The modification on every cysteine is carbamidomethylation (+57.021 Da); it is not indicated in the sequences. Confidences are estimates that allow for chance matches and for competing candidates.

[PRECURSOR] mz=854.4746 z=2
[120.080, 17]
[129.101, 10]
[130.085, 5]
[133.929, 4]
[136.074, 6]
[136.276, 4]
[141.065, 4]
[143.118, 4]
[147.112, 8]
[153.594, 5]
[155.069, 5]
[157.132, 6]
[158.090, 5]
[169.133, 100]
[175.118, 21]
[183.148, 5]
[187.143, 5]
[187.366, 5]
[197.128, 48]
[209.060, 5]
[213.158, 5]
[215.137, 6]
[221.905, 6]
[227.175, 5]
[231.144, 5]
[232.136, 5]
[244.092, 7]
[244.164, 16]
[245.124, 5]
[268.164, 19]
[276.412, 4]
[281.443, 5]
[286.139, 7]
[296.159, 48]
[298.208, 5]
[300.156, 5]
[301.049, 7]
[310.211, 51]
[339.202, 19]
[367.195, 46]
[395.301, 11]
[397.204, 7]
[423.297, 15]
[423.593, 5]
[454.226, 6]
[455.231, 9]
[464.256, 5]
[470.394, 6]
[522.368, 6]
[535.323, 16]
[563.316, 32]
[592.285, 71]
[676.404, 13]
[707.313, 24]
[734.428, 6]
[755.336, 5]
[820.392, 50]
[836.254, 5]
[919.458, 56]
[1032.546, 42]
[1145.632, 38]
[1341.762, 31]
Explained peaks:
592.29 → y6
919.46 → y9
310.21 → int. PVL
820.39 → y8
197.13 → a2
296.16 → b3
367.20 → b4
1032.55 → y10
1145.63 → y11
563.32 → b6
1341.76 → y13
707.31 → y7
175.12 → y1
339.20 → a4
268.16 → a3
535.32 → a6
423.30 → int. PVLL
676.40 → b7
286.14 → int. IDG
464.26 → b5
227.18 → int. LL
213.16 → int. VL
158.09 → y1-17
Putative IDs: {"[-17.0265]-QLAAPVLLVIDGSAMAR": "99%"}
Chemical formula: C76H130N20O22S; Explained intensity: 67%; Cleavages seen: 10 of 16; Source protein: Cobyrinate a,c-diamide synthase (cbiA, A0A0K2GBA6); Protein positions: 112-128; Measured neutral mass: 1706.935 Da

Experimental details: Biological source: Nitrospira moscoviensis. The sample: run type: fraction series; strain: M-1; genome: NZ_CP011801.1; material: cells; medium: NOB mineral salts medium with nitrite; setting: membrane bioreactor, steady state; extract: soluble protein fraction, high pH reversed-phase fractionated; fraction: high pH fraction 7. Digestion was done with trypsin. Mass spectrometer used: Q Exactive.